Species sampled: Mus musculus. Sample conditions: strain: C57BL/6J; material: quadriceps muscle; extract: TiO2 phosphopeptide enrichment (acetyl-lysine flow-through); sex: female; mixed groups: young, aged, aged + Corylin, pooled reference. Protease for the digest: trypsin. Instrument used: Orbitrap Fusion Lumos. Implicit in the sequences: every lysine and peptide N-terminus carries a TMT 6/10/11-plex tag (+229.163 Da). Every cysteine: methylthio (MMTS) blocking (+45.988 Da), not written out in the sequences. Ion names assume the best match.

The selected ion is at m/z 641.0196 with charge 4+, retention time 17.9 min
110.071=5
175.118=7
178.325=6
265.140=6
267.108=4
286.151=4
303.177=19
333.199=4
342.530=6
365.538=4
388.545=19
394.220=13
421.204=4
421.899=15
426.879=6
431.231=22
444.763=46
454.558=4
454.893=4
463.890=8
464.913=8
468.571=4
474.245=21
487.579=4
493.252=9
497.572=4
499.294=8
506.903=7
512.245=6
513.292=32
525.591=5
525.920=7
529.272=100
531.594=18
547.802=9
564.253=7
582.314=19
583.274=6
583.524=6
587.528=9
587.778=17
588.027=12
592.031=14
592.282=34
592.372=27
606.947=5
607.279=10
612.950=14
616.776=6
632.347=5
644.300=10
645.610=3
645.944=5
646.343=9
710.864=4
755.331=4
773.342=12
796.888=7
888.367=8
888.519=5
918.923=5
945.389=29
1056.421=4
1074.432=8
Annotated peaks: 110.07 -> imm(H), 175.12 -> y(1), 265.14 -> y(4)++, 286.15 -> y(2)-NH3, 303.18 -> y(2), 342.53 -> b(5)+++, 444.76 -> b(4)++, 512.25 -> y(4)-NH3, 513.29 -> b(5)++, 529.27 -> y(4), 547.80 -> b(6)-H3PO4++, 644.30 -> y(5), 755.33 -> y(6)-H2O, 773.34 -> y(6), 888.37 -> y(7), 888.52 -> b(4), 945.39 -> y(8), 1056.42 -> y(9)-H2O, 1074.43 -> y(9)
Peptide candidates:
1. KEGDHS[+79.9663]S[+79.9663]QEGDEDPEQR: confident
Mods: phosphorylation on S6 and phosphorylation on S7
Chemical formula: C91[13C]8H157N27[15N]2O46P2
Monoisotopic mass: 2560.0522 Da
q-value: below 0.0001
Source protein: Histidine-rich calcium-binding protein (Hrc, Q9WVE4)
Location: 522-538
Species: Mus musculus
Measured neutral mass: 2560.049 Da
Residues the ladder does not order: K1-D4, S6-Q8, P14-E15